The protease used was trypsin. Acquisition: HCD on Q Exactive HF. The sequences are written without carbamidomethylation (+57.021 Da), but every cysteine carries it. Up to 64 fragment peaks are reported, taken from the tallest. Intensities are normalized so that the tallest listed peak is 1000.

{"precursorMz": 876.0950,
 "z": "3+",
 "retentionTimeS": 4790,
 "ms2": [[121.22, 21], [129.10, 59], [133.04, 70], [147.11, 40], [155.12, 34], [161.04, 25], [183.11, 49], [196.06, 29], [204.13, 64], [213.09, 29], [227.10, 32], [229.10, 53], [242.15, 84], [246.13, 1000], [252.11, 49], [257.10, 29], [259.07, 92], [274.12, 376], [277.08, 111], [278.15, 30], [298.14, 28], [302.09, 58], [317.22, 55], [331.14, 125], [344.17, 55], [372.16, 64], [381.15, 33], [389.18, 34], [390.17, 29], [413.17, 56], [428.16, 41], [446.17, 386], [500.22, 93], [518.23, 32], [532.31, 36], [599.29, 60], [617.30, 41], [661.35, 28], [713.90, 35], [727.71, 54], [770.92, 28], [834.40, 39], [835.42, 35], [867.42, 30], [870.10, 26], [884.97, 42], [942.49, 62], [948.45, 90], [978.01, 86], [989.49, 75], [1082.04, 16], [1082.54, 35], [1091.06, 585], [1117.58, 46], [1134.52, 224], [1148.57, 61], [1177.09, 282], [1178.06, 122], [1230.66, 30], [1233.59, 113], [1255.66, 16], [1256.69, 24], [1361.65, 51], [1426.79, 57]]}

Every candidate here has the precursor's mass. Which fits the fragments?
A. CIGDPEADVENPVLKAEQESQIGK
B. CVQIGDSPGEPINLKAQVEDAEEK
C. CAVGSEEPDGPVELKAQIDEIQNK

(A)
In terms of matched b and y ions, the counts are 20 for A, 1 for B and 3 for C.

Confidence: secure
Peak annotations:
129.10  y1-H2O
133.04  a1
147.11  y1
204.13  y2
213.09  int DP
227.10  int PE
242.15  int QI
246.13  a2
274.12  b2
298.14  int PEA
317.22  y3
331.14  b3
413.17  int DPEA
428.16  b4-H2O
446.17  b4
532.31  y5
661.35  y6
713.90  y13^2
770.92  y14^2
884.97  y16^2
942.49  y17^2
978.01  y18^2
989.49  y9
1082.04  y20-H2O^2
1082.54  y20-NH3^2
1091.06  y20^2
1117.58  y10
1148.57  y21^2
1177.09  y22^2
1230.66  y11
1426.79  y13
Further peaks fit a co-eluting peptide: EM(ox)IQVWNANEELMK [z=2] - b2 277.08, y2 278.15, b3 390.17, b4 518.23, b5 617.30, y7 834.40, y8 948.45, y9 1134.52, y10 1233.59, y11 1361.65